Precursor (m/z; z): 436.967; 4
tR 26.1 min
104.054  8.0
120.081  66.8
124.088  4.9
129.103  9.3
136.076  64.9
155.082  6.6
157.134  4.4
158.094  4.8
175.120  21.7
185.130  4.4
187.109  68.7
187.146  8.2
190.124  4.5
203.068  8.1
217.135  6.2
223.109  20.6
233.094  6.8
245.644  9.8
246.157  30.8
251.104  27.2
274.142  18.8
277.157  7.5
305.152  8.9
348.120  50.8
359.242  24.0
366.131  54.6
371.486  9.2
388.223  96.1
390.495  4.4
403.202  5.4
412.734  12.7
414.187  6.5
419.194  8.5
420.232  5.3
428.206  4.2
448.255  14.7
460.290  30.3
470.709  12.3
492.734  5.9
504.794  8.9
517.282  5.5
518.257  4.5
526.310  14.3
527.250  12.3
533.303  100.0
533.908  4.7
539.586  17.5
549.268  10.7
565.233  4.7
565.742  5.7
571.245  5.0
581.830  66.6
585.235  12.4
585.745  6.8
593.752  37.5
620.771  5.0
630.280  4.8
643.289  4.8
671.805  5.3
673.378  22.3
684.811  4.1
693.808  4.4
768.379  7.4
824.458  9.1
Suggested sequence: KFGSPMITNDGVTIAR + a calcium ion in place of two protons (+37.947 Da) (site open), very likely
Precursor neutral mass: 1743.839 Da
Ion assignments: 104.054 -> M immonium; 120.081 -> F immonium; 158.094 -> y1-NH3; 175.120 -> y1; 246.157 -> y2; 359.242 -> y3; 403.202 -> b4-NH3; 420.232 -> b4; 460.290 -> y4; 492.734 -> y9^2; 517.282 -> b5; 549.268 -> y10^2; 565.233 -> b10^2; 585.235 -> b11-NH3^2; 593.752 -> b11^2; 643.289 -> b12^2; 684.811 -> b13-H2O^2; 693.808 -> b13^2

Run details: The sample material stems from Desulfofundulus sp. TPOSR. Digestion of the proteins employed trypsin. Spectra were acquired by HCD fragmentation; the instrument was Orbitrap Exploris 480.